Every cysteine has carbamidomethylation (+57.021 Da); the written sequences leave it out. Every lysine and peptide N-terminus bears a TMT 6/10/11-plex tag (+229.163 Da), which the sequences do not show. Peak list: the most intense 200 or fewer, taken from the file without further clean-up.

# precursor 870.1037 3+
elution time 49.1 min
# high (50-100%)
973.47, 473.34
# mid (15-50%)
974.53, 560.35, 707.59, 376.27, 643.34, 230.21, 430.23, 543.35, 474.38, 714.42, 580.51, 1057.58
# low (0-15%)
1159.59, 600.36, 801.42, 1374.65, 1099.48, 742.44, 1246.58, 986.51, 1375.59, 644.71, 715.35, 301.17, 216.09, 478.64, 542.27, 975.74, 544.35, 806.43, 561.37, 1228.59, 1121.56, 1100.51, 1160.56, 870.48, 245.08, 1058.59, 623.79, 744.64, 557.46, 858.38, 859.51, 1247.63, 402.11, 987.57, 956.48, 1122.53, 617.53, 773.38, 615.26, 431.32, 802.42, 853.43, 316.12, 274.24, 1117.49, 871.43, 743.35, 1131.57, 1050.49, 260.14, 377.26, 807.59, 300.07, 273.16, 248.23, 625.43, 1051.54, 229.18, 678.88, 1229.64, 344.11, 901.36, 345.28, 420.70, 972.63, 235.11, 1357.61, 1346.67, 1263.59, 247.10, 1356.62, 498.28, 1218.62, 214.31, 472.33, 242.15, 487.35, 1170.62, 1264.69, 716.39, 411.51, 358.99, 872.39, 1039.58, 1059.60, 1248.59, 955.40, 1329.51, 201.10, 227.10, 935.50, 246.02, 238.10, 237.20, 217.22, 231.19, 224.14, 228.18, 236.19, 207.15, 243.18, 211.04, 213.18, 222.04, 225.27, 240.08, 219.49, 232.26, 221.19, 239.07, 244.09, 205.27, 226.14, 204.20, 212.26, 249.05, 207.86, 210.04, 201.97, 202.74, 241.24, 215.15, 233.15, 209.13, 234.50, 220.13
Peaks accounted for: y(1) +K (376.27); y(2) +P (473.34); y(3) +S (560.35); y(4) +M[Oxidation] (707.59); y(5) +V (806.43); y(6) +E (935.50); y(7) +D (1050.49); y(8) +A (1121.56); b(1) +A (301.17); b(2) +E (430.23); b(3) +L (543.35); b(4) +G (600.36); b(5) +N (714.42); b(6) +S (801.42); b(7) +G (858.38); b(8) +D (973.47); b(9) +W (1159.59); b(9)++ (580.51); b(10) +S (1246.58); b(10)++ (623.79); b(11) +Q (1374.65); y(3)-H2O (542.27); b(8)-NH3 (956.48); b(10)-H2O (1228.59); b(11)-H2O (1356.62); a(1) (273.16); y(1) M+1 (377.26); b(2) M+1 (431.32); y(2) M+1 (474.38); b(3) M+1 (544.35); b(5) M+1 (715.35); b(6) M+1 (802.42); y(5) M+1 (807.59); b(8) M+1 (974.53); y(8) M+1 (1122.53); b(9) M+1 (1160.56); b(10)-H2O M+1 (1229.64); b(10) M+1 (1247.63); b(11) M+1 (1375.59)
Putative peptide: AELGNSGDWSQIADEVM[Oxidation]SPK
Estimated confidence: almost certain
Modified residues: oxidation on M17
Calculated mass: 2607.2892 Da
Precursor mass error: +0.0 ppm
Share of listed intensity explained: 60%
Bonds covered: 19 of 19
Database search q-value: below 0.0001
Protein: Villin-1 (Vil1, Q62468)
Observed mass: 2607.289 Da
Residues whose order the peaks leave open: none

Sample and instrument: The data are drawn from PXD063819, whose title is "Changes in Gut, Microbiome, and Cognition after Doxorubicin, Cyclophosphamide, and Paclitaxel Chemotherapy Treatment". Organism(s): Mus musculus. Proteins were digested with trypsin. Instrument used: Orbitrap Eclipse. MS2 resolution: low (0.5 m/z tolerance).